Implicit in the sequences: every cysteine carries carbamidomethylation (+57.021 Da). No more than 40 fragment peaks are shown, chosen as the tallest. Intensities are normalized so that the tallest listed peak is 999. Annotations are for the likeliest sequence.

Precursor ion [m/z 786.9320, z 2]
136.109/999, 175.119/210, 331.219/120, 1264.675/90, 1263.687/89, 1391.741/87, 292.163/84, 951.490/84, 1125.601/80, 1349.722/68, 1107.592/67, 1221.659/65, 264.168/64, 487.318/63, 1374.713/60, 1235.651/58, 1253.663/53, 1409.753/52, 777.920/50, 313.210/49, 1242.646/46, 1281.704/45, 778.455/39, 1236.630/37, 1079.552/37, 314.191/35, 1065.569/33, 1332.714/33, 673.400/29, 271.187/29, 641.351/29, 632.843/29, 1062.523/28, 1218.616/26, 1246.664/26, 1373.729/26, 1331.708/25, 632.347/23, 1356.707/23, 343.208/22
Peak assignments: y1 +R 175.119 | y2 +R 331.219 | y10 1281.704 | y10(2+) 641.351 | y11 +Q 1409.753 | b2 +[Dimethyl:2H(4)]-MQ 292.163 | b10 1242.646 | y2-H2O 313.210 | y2-NH3 314.191 | y10-H2O 1263.687 | y10-NH3 1264.675 | y10-H2O(2+) 632.347 | y10-NH3(2+) 632.843 | y11-H2O 1391.741 | a1 136.109 | a2 264.168 | precursor-H2O(2+) 777.920 | internal PASAK[Dimethyl:2H(4)] 487.318 | internal PASAK[Dimethyl:2H(4)]W 673.400
Leading candidate: [Dimethyl:2H(4)]-MQPASAK[Dimethyl:2H(4)]WYDRR - 0.40; else another sequence or form - 0.60

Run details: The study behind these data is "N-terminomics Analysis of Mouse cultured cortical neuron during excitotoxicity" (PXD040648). Organism of origin: Mus musculus. Sample details: strain: C57BL/6; material: primary cortical neurons (embryonic, 7 days in vitro); medium: neurobasal medium with B27; extract: N-terminal peptide enrichment (TAILS); fraction: fraction 2. The peptides come from proteins digested with trypsin. Mass spectrometer: LTQ Orbitrap. Fragmentation method: HCD.